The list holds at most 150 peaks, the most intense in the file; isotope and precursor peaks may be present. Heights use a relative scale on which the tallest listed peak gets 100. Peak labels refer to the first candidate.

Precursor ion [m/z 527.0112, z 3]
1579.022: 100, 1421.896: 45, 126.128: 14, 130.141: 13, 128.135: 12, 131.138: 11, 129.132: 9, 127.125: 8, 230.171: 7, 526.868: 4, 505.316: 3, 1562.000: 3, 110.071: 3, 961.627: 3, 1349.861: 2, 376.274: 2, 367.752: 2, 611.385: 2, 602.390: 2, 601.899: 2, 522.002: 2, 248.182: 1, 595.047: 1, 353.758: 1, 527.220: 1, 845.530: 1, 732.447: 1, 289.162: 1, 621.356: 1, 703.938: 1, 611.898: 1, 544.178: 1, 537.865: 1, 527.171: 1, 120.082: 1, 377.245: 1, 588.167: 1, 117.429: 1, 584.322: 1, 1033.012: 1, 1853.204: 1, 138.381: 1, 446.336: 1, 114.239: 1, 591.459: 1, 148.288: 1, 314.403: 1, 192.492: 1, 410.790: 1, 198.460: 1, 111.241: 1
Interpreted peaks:
y1 +K[+229.1629]	376.27
y2 +E	505.32
y4 +NI	732.45
y5 +L	845.53
y6^2 +K[+229.1629]	601.90
b2^2 +[+229.1629]-FK[+229.1629]	367.75
b4 +LN	961.63
b5^2 +I	537.87
precursor	1579.02
immonium F	120.08
whole tag	230.17
reporter ion	126.13
reporter ion	127.13
reporter ion	128.14
reporter ion	129.13
reporter ion	130.14
reporter ion	131.14
Proposed sequence: [+229.1629]-FK[+229.1629]LNIEK[+229.1629]
Estimated probability: 90%
Chemical formula: C66[13C]12H130N13[15N]3O17; Intensity explained: 69%; Backbone bonds with an ion: 6 of 6; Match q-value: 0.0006; Species: Mus musculus; Residues whose order the peaks leave open: none

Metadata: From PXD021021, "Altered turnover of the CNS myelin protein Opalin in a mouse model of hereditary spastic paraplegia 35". Material from Mus musculus was analysed. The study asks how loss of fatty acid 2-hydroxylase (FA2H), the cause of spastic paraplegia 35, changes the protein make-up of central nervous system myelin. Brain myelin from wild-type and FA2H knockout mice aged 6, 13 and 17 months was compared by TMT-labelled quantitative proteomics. Conditions of this sample: material: brain myelin; mixed conditions: wild type and FA2H knockout at 6, 13 and 17 months. Protease: trypsin. Instrument of acquisition: LTQ Orbitrap Velos. Where isotope peaks gave a fragment's charge, it was converted to its singly charged m/z.